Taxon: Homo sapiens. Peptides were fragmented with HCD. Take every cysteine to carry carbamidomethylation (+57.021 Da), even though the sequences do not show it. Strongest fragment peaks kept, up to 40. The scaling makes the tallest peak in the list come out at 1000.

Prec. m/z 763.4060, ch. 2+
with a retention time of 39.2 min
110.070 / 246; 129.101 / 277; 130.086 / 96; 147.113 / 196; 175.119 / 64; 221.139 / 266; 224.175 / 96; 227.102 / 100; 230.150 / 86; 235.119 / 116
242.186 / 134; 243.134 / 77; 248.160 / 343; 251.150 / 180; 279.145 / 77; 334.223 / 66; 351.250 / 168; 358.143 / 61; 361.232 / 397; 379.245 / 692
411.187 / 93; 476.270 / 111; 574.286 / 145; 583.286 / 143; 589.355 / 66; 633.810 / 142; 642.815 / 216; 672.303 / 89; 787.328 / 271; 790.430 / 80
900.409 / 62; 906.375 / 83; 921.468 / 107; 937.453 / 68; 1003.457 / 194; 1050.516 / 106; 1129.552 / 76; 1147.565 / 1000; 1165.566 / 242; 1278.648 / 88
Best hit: KLHPEMSNLDLTK, very strong, 99%
Modifications: none; Formula: C66H112N18O21S; Monoisotopic mass: 1524.7970 Da; Precursor mass error: +0.3 ppm; Observed mass: 1524.797 Da
Annotation: 147.113 = y(1) +K, 248.160 = y(2) +T, 476.270 = y(4) +DL, 589.355 = y(5) +L, 790.430 = y(7) +SN, 921.468 = y(8) +M, 1050.516 = y(9) +E, 1147.565 = y(10) +P, 574.286 = y(10)++, 642.815 = y(11)++ +H, 242.186 = b(2) +KL, 379.245 = b(3) +H, 937.453 = b(8), 1165.566 = b(10) +LD, 583.286 = b(10)++, 1278.648 = b(11) +L, 129.101 = y(1)-H2O, 130.086 = y(1)-NH3, 230.150 = y(2)-H2O, 1129.552 = y(10)-H2O, 633.810 = y(11)-H2O++, 224.175 = b(2)-H2O, 361.232 = b(3)-H2O, 351.250 = a(3), 227.102 = internal-PE, 235.119 = internal-HP, 251.150 = internal-LH, 358.143 = internal-PEM, 672.303 = internal-PEMSNL, 110.070 = immonium H